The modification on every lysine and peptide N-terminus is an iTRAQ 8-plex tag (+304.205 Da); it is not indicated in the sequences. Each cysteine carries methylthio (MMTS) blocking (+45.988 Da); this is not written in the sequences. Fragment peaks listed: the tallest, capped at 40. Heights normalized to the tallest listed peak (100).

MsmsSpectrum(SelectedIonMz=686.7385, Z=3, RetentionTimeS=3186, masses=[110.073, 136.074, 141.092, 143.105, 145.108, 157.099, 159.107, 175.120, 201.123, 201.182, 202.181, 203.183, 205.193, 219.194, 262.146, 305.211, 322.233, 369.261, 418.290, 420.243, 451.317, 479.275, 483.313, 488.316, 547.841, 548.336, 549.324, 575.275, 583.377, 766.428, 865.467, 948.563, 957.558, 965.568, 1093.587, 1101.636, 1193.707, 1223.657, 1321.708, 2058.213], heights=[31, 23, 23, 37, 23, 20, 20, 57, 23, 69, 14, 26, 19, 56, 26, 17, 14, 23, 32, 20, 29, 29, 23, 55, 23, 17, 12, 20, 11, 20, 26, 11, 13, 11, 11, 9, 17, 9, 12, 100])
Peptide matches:
1. KVEEVVYDLSIR (very strong)
Mods: only the fixed ones; Formula: C79[13C]14H156N22[15N]2O27; Theoretical neutral mass: 2057.1982 Da; Error: -2.2 ppm; Intensity explained: 36%; Bonds covered: 6 of 11; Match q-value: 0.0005; Order not fixed by the main ion series: V2-E3, V6-D8, L9-I11
Assignments:
175.120,y1
488.316,y4
865.467,y7
1093.587,y9
1321.708,y11
369.261,b1 2+
483.313,b3 2+
547.841,b4 2+
2058.213,precursor
136.074,immonium Y
305.211,whole tag

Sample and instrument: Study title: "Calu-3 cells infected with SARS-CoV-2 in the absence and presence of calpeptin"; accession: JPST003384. Organism of origin: Homo sapiens. Conditions of this sample: strain: Calu-3; material: cells. Enzyme used for proteolysis: trypsin. MS instrument: TripleTOF 5600.